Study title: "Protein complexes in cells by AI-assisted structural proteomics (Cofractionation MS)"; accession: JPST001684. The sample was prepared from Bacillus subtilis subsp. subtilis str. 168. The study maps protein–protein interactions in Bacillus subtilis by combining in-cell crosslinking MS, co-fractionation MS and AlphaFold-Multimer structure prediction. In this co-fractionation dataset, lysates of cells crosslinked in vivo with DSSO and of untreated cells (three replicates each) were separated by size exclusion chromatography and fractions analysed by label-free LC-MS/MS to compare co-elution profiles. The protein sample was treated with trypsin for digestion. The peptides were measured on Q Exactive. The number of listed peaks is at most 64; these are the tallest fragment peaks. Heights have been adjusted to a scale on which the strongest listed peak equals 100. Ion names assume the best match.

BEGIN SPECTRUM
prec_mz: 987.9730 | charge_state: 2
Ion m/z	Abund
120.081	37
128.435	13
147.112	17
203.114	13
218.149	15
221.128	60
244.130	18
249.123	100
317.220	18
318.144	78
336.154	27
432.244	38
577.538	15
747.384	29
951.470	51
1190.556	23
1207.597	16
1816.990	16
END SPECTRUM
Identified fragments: {"147.112": "y1 +K", "218.149": "y2 +A", "317.220": "y3 +V", "432.244": "y4 +D", "747.384": "y7 +SEV", "951.470": "y9 +GF", "1207.597": "y11 +QQ", "249.123": "b2 +TF", "336.154": "b3 +S", "1190.556": "y11-NH3", "318.144": "b3-H2O", "221.128": "a2", "244.130": "int(SVG)", "120.081": "F immonium"}
Peptide call: TFSVGFEQQGFSEVDVAK
Assignment confidence: 0.99
Theoretical neutral mass: 1973.9371 Da | Backbone bonds with an ion: 9 of 17 | Residues the ladder does not order: T1-F2, V4-E7, G10-F11, S12-V14